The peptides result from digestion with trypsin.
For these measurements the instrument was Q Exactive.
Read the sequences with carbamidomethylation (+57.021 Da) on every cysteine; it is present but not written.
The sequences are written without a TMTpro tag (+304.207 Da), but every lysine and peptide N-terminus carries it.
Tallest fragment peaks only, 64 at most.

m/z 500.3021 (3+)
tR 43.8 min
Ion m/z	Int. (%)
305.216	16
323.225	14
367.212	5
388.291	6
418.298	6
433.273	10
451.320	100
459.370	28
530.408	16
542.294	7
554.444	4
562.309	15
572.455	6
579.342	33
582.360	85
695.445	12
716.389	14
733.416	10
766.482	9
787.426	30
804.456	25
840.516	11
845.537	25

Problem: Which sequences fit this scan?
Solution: QQATAIMK [very high]

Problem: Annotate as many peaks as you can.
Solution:
451.320 y1
582.360 y2
695.445 y3
766.482 y4
433.273 b1
733.416 b4
804.456 b5
716.389 b4-17
787.426 b5-17
305.216 cleaved tag

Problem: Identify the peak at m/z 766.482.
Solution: m/z 766.482: y4, the last 4 residues (AIMK), charge 1+.

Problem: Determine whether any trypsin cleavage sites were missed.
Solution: Missed sites: 0.